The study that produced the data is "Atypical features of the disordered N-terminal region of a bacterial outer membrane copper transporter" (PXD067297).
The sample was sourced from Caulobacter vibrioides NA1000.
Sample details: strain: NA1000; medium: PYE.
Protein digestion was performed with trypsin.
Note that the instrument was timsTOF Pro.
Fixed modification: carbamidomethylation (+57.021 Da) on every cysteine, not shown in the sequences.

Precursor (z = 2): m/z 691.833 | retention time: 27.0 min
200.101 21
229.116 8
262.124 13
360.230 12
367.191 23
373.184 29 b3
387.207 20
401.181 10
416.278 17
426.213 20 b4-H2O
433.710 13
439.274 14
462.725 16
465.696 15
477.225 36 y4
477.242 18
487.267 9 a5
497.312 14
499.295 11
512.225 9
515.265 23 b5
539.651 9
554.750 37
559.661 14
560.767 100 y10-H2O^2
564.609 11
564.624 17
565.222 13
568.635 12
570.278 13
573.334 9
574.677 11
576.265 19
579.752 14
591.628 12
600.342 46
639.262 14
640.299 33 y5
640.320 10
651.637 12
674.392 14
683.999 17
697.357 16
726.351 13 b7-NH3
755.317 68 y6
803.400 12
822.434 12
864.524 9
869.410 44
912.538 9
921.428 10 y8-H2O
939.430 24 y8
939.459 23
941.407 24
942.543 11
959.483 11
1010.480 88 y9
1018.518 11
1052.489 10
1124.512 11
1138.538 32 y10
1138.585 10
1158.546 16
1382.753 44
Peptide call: MLQAAIDYSQDK [confident, 99%]
PTMs: none; Molecular formula: C59H95N15O21S; Monoisotopic mass: 1381.6548 Da; Intensity explained: 38%; Backbone bonds with an ion: 7 of 11; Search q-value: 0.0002; Source protein: Argininosuccinate synthase (argG, B8GXL9); Protein's organism: Caulobacter vibrioides; Neutral mass: 1381.651 Da; Cleavage: one end was not made by the enzyme; Order taken from the database: M1-L2, S9-K12